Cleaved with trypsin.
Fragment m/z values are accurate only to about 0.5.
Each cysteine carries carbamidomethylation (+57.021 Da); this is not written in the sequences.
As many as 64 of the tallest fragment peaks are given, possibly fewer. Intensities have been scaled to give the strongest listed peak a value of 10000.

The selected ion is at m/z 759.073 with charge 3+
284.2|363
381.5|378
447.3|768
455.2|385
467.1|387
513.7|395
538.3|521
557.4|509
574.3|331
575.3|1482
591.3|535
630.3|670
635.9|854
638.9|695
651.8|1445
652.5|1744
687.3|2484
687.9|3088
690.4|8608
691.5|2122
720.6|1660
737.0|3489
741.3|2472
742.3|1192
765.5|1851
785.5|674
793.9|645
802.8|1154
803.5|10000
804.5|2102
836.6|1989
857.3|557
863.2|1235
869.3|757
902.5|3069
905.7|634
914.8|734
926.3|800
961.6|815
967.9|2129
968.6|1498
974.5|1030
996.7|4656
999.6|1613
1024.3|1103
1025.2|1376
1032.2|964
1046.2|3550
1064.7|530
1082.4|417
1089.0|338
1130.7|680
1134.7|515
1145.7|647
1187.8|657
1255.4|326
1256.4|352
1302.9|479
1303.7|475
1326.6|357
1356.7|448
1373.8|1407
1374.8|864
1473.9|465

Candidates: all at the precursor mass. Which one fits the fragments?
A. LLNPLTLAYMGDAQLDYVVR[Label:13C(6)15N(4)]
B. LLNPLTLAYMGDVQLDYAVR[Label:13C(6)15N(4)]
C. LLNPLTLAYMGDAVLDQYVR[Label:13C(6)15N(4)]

C, peptide LLNPLTLAYMGDAVLDQYVR[Label:13C(6)15N(4)]. Number of matched b and y ions: 17 for A, 15 for B and 21 for C.

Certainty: 99%
Fragment matches:
| m/z | ion |
|---|---|
| 803.5 | y6 |
| 690.4 | y5 |
| 996.7 | b18 2+ |
| 1046.2 | b19 2+ |
| 737.0 | b14 2+ |
| 902.5 | y7 |
| 687.3 | b13 2+ |
| 967.9 | y17 2+ |
| 691.5 | y5 isotope |
| 804.5 | y6 isotope |
| 836.6 | b8 |
| 765.5 | b7 |
| 720.6 | y12 2+ |
| 999.6 | b9 |
| 575.3 | y4 |
| 651.8 | b12 2+ |
| 1373.8 | b13 |
| 1025.2 | y18 2+ |
| 863.2 | y15 2+ |
| 1374.8 | b13 isotope |
| 447.3 | y3 |
| 638.9 | y11 2+ |
| 1130.7 | b10 |
| 785.5 | y6-H2O |
| 1187.8 | b11 |
| 1145.7 | y10 |
| 1356.7 | b13-NH3 |
| 284.2 | y2 |